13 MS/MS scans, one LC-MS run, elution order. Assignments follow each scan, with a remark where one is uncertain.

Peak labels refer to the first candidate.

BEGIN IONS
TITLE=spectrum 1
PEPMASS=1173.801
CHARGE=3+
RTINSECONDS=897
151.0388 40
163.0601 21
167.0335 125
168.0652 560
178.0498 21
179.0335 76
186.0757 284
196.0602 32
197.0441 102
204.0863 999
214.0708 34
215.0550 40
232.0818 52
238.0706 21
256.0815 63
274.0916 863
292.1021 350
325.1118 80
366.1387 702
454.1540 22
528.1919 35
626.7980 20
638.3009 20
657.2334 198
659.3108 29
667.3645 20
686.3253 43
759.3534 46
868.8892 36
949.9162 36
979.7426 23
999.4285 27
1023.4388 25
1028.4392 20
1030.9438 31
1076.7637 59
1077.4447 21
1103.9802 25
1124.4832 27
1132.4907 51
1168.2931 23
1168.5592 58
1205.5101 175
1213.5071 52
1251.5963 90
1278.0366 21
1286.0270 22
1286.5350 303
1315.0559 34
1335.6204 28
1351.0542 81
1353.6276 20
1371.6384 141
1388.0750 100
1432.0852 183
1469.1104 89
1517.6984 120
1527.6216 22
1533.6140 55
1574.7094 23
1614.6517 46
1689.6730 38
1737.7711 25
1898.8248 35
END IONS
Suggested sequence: unidentified
Observed mass: 3518.381 Da

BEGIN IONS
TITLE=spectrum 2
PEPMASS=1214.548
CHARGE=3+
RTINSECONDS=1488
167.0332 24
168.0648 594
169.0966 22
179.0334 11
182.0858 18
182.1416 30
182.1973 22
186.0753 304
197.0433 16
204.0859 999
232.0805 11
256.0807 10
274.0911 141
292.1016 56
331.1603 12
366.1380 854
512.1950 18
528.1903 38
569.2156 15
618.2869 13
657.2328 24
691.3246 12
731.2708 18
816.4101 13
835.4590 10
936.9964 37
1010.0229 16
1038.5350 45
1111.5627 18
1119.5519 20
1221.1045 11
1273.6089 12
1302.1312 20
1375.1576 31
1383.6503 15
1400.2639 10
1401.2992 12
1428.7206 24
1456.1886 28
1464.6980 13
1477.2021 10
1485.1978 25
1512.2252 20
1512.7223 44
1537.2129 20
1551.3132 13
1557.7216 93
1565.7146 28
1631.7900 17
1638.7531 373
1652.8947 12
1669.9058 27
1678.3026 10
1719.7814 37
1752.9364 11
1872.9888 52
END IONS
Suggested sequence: none found
Observed mass: 3640.622 Da

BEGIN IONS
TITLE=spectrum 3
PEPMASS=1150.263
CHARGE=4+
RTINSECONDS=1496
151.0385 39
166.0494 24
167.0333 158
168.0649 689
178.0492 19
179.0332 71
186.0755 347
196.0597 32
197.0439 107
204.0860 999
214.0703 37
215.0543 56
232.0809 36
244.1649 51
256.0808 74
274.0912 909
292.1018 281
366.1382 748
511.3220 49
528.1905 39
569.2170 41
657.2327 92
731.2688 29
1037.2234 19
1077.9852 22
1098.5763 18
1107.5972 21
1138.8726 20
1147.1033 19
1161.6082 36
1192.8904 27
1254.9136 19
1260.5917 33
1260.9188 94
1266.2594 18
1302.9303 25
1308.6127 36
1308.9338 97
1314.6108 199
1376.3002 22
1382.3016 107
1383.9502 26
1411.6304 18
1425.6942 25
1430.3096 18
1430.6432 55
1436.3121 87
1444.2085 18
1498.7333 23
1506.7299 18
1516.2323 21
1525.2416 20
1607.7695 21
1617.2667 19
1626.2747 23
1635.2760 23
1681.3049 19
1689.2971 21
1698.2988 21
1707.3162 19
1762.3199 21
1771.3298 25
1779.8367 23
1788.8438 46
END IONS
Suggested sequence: unknown
Observed mass: 4597.023 Da

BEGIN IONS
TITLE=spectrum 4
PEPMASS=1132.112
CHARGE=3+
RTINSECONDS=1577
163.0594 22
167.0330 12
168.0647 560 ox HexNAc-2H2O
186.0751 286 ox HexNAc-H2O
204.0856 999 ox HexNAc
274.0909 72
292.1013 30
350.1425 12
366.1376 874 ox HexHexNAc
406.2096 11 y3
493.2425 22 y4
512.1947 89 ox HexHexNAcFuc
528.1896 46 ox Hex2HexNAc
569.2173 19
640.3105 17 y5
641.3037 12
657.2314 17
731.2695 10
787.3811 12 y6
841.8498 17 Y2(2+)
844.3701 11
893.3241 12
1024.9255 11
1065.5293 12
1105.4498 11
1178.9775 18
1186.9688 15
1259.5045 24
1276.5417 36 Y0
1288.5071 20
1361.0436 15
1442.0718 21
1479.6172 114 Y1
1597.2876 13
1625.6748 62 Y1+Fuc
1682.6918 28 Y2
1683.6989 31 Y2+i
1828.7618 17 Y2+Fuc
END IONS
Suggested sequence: NNC(cam)TFFSC(cam)VK plus an N-glycan near 2118 Da; its composition is open (prob. 90%)
Observed mass: 3393.314 Da

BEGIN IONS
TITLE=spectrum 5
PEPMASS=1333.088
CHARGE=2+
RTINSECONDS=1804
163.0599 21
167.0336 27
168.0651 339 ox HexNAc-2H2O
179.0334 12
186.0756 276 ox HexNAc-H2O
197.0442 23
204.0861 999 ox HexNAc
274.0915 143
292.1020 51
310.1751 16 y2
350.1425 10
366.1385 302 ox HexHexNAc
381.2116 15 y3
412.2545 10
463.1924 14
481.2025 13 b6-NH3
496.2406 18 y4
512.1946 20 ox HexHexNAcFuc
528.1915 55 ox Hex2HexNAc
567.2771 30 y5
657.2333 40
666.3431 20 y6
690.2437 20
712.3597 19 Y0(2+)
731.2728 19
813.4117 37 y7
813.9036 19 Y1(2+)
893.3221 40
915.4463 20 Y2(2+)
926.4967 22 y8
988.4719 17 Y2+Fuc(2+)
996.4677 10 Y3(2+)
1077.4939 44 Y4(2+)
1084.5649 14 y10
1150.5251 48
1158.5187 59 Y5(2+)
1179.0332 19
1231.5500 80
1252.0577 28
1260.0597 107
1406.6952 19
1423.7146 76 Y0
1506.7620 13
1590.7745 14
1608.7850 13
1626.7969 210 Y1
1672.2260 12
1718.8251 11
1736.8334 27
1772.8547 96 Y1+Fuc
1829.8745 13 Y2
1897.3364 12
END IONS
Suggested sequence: AGPNGTLFVADAYK with an N-glycan of about 1241 Da, composition not settled (prob. 90%)
Observed mass: 2664.161 Da

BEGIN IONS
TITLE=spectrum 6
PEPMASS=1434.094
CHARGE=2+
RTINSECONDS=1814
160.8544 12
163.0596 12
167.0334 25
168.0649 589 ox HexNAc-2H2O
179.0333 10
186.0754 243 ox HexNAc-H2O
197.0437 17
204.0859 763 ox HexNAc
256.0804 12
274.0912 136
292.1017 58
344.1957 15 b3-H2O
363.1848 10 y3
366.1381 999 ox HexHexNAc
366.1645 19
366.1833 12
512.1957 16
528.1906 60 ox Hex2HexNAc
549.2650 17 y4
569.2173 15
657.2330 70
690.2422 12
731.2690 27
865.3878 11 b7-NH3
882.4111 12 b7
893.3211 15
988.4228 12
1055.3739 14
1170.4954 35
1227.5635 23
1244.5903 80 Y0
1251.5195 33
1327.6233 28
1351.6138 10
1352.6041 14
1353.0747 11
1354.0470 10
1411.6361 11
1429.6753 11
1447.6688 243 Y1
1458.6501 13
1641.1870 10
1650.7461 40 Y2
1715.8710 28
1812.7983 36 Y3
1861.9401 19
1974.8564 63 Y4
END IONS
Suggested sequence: LTFYGNWSEK, glycosylated (about 1623 Da of glycan, composition uncertain) (prob. 90%)
Observed mass: 2866.173 Da

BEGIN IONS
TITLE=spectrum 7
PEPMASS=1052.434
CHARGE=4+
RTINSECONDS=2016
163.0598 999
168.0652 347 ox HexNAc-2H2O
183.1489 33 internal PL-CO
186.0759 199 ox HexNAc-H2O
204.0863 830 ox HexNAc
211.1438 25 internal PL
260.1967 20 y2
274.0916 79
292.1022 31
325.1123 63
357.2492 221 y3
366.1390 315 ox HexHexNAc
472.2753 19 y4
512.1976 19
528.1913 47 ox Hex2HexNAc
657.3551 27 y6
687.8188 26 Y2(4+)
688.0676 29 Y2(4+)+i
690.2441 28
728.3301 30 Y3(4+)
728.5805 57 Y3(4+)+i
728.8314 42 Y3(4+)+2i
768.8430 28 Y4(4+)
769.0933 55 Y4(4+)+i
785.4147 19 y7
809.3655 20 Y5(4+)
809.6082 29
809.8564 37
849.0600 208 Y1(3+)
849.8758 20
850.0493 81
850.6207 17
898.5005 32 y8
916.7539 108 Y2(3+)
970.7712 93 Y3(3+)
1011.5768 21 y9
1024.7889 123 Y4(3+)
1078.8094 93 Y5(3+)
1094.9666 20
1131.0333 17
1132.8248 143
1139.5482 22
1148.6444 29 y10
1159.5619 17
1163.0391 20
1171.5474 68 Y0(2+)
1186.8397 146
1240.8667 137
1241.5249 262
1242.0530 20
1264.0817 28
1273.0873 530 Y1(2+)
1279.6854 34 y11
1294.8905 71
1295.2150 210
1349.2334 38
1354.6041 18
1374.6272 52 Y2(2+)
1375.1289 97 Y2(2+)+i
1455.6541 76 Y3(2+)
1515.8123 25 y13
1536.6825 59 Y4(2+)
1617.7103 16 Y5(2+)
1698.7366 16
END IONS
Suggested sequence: YGNM(ox)TEDHVMHLLQNADPLK plus an N-glycan near 1865 Da; its composition is open (prob. 90%)
Observed mass: 4205.707 Da

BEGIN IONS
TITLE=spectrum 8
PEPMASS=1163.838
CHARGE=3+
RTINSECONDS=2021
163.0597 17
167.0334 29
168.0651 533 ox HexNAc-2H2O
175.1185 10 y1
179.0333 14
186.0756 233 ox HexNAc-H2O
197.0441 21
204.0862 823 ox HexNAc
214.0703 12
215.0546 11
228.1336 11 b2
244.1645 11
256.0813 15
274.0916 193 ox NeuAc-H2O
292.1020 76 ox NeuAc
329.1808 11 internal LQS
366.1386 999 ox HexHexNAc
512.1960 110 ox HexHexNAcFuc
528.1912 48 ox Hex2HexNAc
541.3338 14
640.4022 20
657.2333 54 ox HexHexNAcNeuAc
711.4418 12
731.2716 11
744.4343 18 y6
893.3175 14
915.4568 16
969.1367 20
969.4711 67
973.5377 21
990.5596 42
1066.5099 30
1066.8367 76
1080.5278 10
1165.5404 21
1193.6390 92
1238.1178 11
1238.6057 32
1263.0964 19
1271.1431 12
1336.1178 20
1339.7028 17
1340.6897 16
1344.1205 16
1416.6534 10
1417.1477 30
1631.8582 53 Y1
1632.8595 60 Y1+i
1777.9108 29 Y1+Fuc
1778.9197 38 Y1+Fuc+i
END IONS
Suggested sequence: LN(HexNAc4Hex5Fuc1NeuAc1)ASIADLQSQLR via the M+1 peak (prob. 90%)
PTMs: an N-glycan of composition HexNAc4Hex5Fuc1NeuAc1 on N2; Formula: C139H234N24O78; Bonds covered: 3 of 12; Observed mass: 3488.492 Da (M+1 peak)

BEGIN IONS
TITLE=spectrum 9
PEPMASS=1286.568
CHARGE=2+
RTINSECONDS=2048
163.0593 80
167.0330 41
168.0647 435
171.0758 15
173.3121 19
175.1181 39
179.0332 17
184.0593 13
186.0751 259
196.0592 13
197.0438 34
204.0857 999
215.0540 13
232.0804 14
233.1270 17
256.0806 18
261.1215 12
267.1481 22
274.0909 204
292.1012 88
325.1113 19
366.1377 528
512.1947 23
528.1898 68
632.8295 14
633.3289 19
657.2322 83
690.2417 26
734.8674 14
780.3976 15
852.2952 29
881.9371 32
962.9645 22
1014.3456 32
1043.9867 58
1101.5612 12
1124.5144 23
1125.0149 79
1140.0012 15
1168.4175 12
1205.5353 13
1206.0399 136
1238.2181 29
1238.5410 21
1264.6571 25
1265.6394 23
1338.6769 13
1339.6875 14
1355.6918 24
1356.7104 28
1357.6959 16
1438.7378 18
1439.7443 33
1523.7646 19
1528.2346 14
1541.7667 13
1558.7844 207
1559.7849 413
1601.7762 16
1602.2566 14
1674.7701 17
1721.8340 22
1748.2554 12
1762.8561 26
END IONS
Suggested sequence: not identified
Observed mass: 2571.121 Da

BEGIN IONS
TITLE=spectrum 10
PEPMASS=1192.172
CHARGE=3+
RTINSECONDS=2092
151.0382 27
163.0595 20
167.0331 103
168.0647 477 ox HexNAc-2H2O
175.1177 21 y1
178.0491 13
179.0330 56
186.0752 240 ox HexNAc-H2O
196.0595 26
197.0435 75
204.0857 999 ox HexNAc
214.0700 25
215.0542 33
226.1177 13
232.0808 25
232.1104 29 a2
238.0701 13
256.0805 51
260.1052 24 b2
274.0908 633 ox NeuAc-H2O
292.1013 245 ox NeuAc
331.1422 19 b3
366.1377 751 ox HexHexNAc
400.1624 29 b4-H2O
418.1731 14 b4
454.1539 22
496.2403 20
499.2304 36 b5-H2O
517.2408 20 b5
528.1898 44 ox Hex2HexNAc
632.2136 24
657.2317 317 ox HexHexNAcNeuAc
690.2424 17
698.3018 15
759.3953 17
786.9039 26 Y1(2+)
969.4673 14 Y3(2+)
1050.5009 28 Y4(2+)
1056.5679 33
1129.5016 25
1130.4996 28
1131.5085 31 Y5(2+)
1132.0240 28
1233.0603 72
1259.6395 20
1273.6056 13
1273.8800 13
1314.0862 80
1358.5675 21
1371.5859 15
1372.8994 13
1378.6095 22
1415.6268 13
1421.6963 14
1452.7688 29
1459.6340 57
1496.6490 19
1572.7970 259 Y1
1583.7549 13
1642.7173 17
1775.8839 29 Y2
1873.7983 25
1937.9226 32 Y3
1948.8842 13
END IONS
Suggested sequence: C(cam)VASVPSIPGLN(HexNAc4Hex5NeuAc2)R (prob. 90%)
PTMs: carbamidomethylation on C1 and an N-glycan of composition HexNAc4Hex5NeuAc2 on N12; Formula: C142H236N24O79S; Bonds covered: 5 of 12; Observed mass: 3573.494 Da

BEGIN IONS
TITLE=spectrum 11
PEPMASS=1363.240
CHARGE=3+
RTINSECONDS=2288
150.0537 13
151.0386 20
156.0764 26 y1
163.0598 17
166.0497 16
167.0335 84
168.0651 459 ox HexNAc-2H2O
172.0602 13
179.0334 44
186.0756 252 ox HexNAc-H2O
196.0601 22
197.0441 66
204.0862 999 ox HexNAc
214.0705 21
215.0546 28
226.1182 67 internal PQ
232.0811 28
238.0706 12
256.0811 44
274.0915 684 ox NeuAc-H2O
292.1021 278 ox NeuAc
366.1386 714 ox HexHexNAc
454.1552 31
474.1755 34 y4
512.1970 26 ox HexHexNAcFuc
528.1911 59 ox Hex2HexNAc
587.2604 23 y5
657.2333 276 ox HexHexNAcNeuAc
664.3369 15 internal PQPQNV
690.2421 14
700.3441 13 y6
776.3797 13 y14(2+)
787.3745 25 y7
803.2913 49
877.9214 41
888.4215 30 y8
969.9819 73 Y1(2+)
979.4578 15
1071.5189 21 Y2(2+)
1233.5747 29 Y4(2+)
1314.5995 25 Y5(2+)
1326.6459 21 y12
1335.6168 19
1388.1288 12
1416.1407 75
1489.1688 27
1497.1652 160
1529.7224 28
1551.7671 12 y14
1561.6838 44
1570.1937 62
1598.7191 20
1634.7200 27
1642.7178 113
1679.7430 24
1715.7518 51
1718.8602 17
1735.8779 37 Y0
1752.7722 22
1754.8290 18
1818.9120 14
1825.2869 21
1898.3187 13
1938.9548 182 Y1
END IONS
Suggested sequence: ALPQPQN(HexNAc4Hex5Fuc1NeuAc2)VTSLLGC(cam)TH via the M+1 peak (prob. 90%)
PTMs: an N-glycan of composition HexNAc4Hex5Fuc1NeuAc2 on N7 and carbamidomethylation on C14; Formula: C164H268N28O89S; Bonds covered: 8 of 15; Observed mass: 4086.698 Da (M+1 peak)

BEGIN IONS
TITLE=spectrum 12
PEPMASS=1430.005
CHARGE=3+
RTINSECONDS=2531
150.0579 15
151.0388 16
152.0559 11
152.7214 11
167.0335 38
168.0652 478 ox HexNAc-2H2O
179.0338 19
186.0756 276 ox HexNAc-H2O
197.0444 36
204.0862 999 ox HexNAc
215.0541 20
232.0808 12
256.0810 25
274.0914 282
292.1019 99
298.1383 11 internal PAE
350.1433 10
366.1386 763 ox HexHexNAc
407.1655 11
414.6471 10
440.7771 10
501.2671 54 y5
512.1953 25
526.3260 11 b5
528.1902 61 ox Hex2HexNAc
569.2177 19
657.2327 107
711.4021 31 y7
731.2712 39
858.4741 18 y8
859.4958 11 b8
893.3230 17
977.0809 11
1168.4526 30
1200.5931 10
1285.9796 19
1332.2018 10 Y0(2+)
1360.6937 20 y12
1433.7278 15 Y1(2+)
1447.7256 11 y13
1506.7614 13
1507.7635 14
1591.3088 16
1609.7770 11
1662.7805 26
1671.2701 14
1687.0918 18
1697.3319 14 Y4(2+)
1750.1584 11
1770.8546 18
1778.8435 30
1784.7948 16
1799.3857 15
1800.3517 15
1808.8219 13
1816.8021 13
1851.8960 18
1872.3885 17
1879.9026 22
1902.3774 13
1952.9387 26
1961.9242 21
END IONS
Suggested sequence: LEGLLLGYGSNVSPNQYFPLPAEGK carrying about 1623 Da of N-glycan of unsettled composition, taking the precursor as the M+2 isotope peak (prob. 90%)
Observed mass: 4286.993 Da

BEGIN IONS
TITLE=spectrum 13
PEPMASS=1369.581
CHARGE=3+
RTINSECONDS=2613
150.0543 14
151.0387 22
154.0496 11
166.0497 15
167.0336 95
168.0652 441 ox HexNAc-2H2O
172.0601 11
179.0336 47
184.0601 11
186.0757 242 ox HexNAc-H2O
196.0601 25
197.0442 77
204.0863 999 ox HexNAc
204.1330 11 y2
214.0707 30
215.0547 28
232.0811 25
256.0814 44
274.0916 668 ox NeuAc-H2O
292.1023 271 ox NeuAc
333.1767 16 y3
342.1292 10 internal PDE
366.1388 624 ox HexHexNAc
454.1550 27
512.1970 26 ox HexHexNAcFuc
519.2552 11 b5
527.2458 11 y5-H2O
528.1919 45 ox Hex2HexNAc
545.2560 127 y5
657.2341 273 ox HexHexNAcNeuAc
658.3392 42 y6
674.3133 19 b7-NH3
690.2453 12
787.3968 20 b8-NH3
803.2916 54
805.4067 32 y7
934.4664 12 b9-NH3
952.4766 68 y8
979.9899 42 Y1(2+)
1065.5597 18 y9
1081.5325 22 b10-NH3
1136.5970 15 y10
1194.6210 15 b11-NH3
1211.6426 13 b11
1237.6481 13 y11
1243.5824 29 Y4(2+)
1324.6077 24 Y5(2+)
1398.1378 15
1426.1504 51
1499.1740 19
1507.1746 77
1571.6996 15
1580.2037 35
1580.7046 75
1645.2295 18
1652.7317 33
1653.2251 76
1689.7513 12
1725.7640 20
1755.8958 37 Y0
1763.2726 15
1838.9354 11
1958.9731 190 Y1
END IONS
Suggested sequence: YLGN(HexNAc4Hex5Fuc1NeuAc2)ATAIFFLPDEGK (prob. 90%)
PTMs: an N-glycan of composition HexNAc4Hex5Fuc1NeuAc2 on N4; Formula: C173H268N24O89; Bonds covered: 9 of 15; Observed mass: 4105.721 Da

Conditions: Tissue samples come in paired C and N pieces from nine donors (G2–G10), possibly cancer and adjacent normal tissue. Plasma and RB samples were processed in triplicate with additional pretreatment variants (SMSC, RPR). Peptides were generated by digestion with trypsin. Ions fragmented via HCD.